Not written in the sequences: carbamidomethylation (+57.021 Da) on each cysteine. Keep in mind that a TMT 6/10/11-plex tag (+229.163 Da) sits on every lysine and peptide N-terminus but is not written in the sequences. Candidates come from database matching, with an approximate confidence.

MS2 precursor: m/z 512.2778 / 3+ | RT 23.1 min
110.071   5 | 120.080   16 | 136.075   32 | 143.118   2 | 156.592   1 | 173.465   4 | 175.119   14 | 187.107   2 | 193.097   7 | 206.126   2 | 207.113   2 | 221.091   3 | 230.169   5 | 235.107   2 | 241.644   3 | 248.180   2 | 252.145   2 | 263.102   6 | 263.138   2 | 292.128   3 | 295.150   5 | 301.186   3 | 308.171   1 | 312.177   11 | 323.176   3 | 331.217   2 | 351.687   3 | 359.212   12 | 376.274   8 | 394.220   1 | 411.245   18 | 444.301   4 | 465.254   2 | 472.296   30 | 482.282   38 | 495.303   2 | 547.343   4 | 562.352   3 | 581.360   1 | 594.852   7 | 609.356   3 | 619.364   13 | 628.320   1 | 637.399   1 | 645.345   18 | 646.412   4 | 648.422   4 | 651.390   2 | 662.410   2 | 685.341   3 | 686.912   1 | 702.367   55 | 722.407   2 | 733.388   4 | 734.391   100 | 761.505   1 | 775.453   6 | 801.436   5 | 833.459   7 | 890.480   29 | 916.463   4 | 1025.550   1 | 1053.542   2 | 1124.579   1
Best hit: EIFDVGYAVHR
Posterior probability: 99%
Modified residues: only the fixed ones; Elemental formula: C68[13C]4H108N17[15N]O19; Precursor error: -1.8 ppm; Protein match: Serine/threonine-protein kinase-like protein (CTHT_0055480, G0SC09); Stretches of unproven order: none
Interpreted peaks:
110.071   5 (immonium H) | 120.080   16 (immonium F) | 136.075   32 (immonium Y) | 143.118   2 (?) | 156.592   1 (y2++) | 173.465   4 (?) | 175.119   14 (y1) | 187.107   2 (?) | 193.097   7 (internal-GY-CO) | 206.126   2 (y3++) | 207.113   2 (internal-YA-CO) | 221.091   3 (internal-GY) | 230.169   5 (tag ion) | 235.107   2 (internal-YA) | 241.644   3 (y4++) | 248.180   2 (?) | 252.145   2 (?) | 263.102   6 (internal-FD) | 263.138   2 (?) | 292.128   3 (internal-GYA) | 295.150   5 (y2-NH3) | 301.186   3 (?) | 308.171   1 (internal-AVH) | 312.177   11 (y2) | 323.176   3 (y5++) | 331.217   2 (a1) | 351.687   3 (y6++) | 359.212   12 (b1) | 376.274   8 (?) | 394.220   1 (y3-NH3) | 411.245   18 (y3) | 444.301   4 (a2) | 465.254   2 (y4-NH3) | 472.296   30 (b2) | 482.282   38 (y4) | 495.303   2 (?) | 547.343   4 (?) | 562.352   3 (?) | 581.360   1 (?) | 594.852   7 (?) | 609.356   3 (?) | 619.364   13 (b3) | 628.320   1 (y5-NH3) | 637.399   1 (?) | 645.345   18 (y5) | 646.412   4 (?) | 648.422   4 (?) | 651.390   2 (?) | 662.410   2 (?) | 685.341   3 (y6-NH3) | 686.912   1 (?) | 702.367   55 (y6) | 722.407   2 (?) | 733.388   4 (?) | 734.391   100 (b4) | 761.505   1 (?) | 775.453   6 (?) | 801.436   5 (y7) | 833.459   7 (b5) | 890.480   29 (b6) | 916.463   4 (y8) | 1025.550   1 (a7) | 1053.542   2 (b7) | 1124.579   1 (b8)

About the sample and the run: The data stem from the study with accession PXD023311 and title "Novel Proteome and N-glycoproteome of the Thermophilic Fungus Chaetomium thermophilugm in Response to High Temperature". Taxon: Thermochaetoides thermophila. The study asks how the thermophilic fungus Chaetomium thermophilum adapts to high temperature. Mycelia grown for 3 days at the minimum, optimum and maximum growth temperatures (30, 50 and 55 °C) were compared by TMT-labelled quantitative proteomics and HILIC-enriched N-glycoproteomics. Proteolytic enzyme: trypsin. Measured on Q Exactive Plus (HCD).